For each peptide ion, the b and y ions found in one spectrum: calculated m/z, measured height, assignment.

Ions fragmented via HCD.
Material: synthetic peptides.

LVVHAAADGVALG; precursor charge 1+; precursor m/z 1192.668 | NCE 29
213.160 ... 4 "b2"
449.287 ... 41 "b4"
520.324 ... 75 "b5"
591.361 ... 56 "b6"
662.398 ... 43 "b7"
744.389 ... 3 "y9"
777.425 ... 58 "b8"
834.447 ... 54 "b9"
881.448 ... 21 "y10"
933.515 ... 100 "b10"
980.516 ... 8 "y11"
1004.552 ... 84 "b11"
1117.636 ... 53 "b12"

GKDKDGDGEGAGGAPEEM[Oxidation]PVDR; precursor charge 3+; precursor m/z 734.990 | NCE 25
175.119 ... 4 "y1"
186.124 ... 4 "b2"
290.146 ... 4 "y2"
429.246 ... 4 "b4"
451.696 ... 2 "b9^2+"
480.207 ... 5 "b10^2+"
486.267 ... 11 "y4"
494.724 ... 100 "y8^2+"
515.725 ... 9 "b11^2+"
530.242 ... 9 "y9^2+"
544.236 ... 7 "b12^2+"
544.273 ... 4 "b5"
558.753 ... 4 "y10^2+"
572.747 ... 16 "b13^2+"
587.264 ... 4 "y11^2+"
608.265 ... 86 "b14^2+"
633.302 ... 4 "y5"
656.792 ... 4 "b15^2+"
716.321 ... 4 "b7"
744.325 ... 2 "y15^2+"
762.345 ... 5 "y6"
785.834 ... 5 "b17^2+"
830.349 ... 2 "y17^2+"
859.352 ... 5 "b18^2+"
891.388 ... 5 "y7"
902.385 ... 4 "b9"
959.406 ... 4 "b10"
988.440 ... 79 "y8"
1014.926 ... 2 "b21^2+"
1030.444 ... 5 "b11"
1059.478 ... 4 "y9"
1116.499 ... 5 "y10"
1144.487 ... 4 "b13"
1173.521 ... 5 "y11"
1215.524 ... 36 "b14"

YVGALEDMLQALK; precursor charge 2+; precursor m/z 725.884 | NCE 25
147.113 ... 9 "y1"
260.197 ... 5 "y2"
263.139 ... 47 "b2"
320.160 ... 23 "b3"
331.234 ... 9 "y3"
391.198 ... 22 "b4"
459.293 ... 8 "y4"
504.282 ... 10 "b5"
530.789 ... 4 "y9^2+"
572.377 ... 6 "y5"
594.818 ... 4 "y11^2+"
633.324 ... 4 "b6"
644.352 ... 8 "y12^2+"
703.417 ... 7 "y6"
748.351 ... 2 "b7"
818.444 ... 21 "y7"
879.392 ... 2 "b8"
947.487 ... 45 "y8"
992.476 ... 2 "b9"
1060.571 ... 38 "y9"
1120.534 ... 2 "b10"
1131.608 ... 8 "y10"
1188.629 ... 100 "y11"
1191.571 ... 2 "b11"
1287.698 ... 2 "y12"
1304.656 ... 2 "b12"

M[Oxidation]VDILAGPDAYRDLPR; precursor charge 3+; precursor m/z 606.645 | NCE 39
175.119 ... 48 "y1"
247.111 ... 47 "b2"
272.172 ... 29 "y2"
328.696 ... 2 "y5^2+"
362.138 ... 58 "b3"
385.256 ... 100 "y3"
410.227 ... 2 "y6^2+"
445.746 ... 85 "y7^2+"
475.222 ... 3 "b4"
500.283 ... 14 "y4"
551.786 ... 9 "y9^2+"
580.296 ... 35 "y10^2+"
615.815 ... 53 "y11^2+"
672.357 ... 53 "y12^2+"
728.899 ... 37 "y13^2+"
786.412 ... 33 "y14^2+"
835.947 ... 2 "y15^2+"
890.484 ... 2 "y7"
1230.623 ... 2 "y11"

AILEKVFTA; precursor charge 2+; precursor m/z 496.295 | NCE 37
185.128 ... 100 "b2"
191.103 ... 43 "y2"
298.213 ... 11 "b3"
338.171 ... 10 "y3"
404.234 ... 3 "y7^2+"
427.255 ... 8 "b4"
437.239 ... 4 "y4"
555.350 ... 4 "b5"
565.334 ... 41 "y5"
654.419 ... 13 "b6"
694.377 ... 32 "y6"
801.487 ... 5 "b7"
807.461 ... 27 "y7"

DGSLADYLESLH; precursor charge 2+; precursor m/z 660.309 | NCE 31
156.077 ... 82 "y1"
173.056 ... 18 "b2"
260.088 ... 88 "b3"
269.161 ... 20 "y2"
356.193 ... 31 "y3"
373.172 ... 14 "b4"
444.209 ... 8 "b5"
485.235 ... 32 "y4"
530.769 ... 3 "y9^2+"
559.236 ... 4 "b6"
574.285 ... 2 "y10^2+"
598.320 ... 33 "y5"
761.383 ... 39 "y6"
876.410 ... 81 "y7"
947.447 ... 100 "y8"
1060.531 ... 19 "y9"

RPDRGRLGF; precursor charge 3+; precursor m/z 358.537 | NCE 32
166.086 ... 39 "y1"
223.108 ... 17 "y2"
254.161 ... 10 "b2"
263.148 ... 9 "b4^2+"
291.659 ... 5 "b5^2+"
336.192 ... 2 "y3"
353.211 ... 56 "y6^2+"
369.188 ... 33 "b3"
369.710 ... 3 "b6^2+"
410.725 ... 6 "y7^2+"
454.762 ... 7 "b8^2+"
459.251 ... 100 "y8^2+"
492.293 ... 3 "y4"
549.314 ... 22 "y5"
582.311 ... 3 "b5"
917.495 ... 1 "y8"

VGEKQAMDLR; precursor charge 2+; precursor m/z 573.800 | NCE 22
157.097 ... 1 "b2"
175.119 ... 7 "y1"
286.140 ... 3 "b3"
288.203 ... 100 "y2"
403.230 ... 3 "y3"
414.235 ... 4 "b4"
431.234 ... 11 "y7^2+"
486.745 ... 2 "b9^2+"
495.755 ... 9 "y8^2+"
524.266 ... 14 "y9^2+"
534.270 ... 4 "y4"
542.293 ... 9 "b5"
605.308 ... 14 "y5"
613.330 ... 5 "b6"
733.366 ... 20 "y6"
744.371 ... 1 "b7"
859.398 ... 72 "b8"
861.461 ... 3 "y7"
972.482 ... 3 "b9"

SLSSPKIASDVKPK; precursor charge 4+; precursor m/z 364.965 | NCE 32
147.113 ... 25 "y1"
201.123 ... 23 "b2"
236.168 ... 28 "y4^2+"
244.166 ... 100 "y2"
337.198 ... 6 "y6^2+"
361.557 ... 9 "y10^3+"
372.261 ... 35 "y3"
372.716 ... 3 "y7^2+"
390.568 ... 2 "y11^3+"
429.258 ... 4 "y8^2+"
471.329 ... 20 "y4"
493.306 ... 12 "y9^2+"
541.832 ... 20 "y10^2+"
585.348 ... 6 "y11^2+"
586.356 ... 11 "y5"
628.864 ... 2 "y12^2+"
673.388 ... 19 "y6"
744.425 ... 35 "y7"
857.509 ... 34 "y8"
985.604 ... 7 "y9"

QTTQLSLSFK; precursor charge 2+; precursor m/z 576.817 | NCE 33
147.113 ... 40 "y1"
230.114 ... 46 "b2"
294.181 ... 45 "y2"
331.161 ... 14 "b3"
381.213 ... 63 "y3"
411.740 ... 1 "y7^2+"
459.220 ... 1 "b4"
462.263 ... 1 "y8^2+"
494.297 ... 27 "y4"
581.329 ... 100 "y5"
694.413 ... 77 "y6"
822.472 ... 23 "y7"
923.520 ... 50 "y8"
1024.567 ... 12 "y9"

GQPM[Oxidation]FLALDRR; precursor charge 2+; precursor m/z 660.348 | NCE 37
175.119 ... 98 "y1"
186.087 ... 62 "b2"
283.140 ... 8 "b3"
331.220 ... 100 "y2"
372.230 ... 6 "y6^2+"
445.764 ... 9 "y7^2+"
519.282 ... 2 "y8^2+"
567.808 ... 15 "y9^2+"
630.368 ... 11 "y5"
743.452 ... 8 "y6"
890.521 ... 8 "y7"

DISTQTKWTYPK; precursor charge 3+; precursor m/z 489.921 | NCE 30
147.113 ... 6 "y1"
229.118 ... 14 "b2"
244.166 ... 41 "y2"
407.229 ... 8 "y3"
462.253 ... 2 "y7^2+"
508.277 ... 6 "y4"
526.282 ... 6 "y8^2+"
576.806 ... 14 "y9^2+"
620.322 ... 100 "y10^2+"
694.356 ... 14 "y5"
822.451 ... 8 "y6"
923.499 ... 12 "y7"
1051.557 ... 5 "y8"

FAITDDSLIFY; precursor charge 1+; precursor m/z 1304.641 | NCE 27
219.113 ... 26 "b2"
329.150 ... 12 "y2"
332.197 ... 42 "b3"
433.245 ... 28 "b4"
548.271 ... 27 "b5"
663.298 ... 32 "b6"
750.330 ... 100 "b7"
863.415 ... 98 "b8"
976.499 ... 27 "b9"

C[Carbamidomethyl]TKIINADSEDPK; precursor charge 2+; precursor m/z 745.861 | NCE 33
147.113 ... 14 "y1"
244.166 ... 100 "y2"
262.086 ... 20 "b2"
390.181 ... 13 "b3"
503.265 ... 25 "b4"
575.267 ... 10 "y5"
616.349 ... 8 "b5"
690.294 ... 4 "y6"
875.374 ... 14 "y8"
988.458 ... 24 "y9"
1101.542 ... 14 "y10"
1229.637 ... 3 "y11"
1247.557 ... 21 "b11"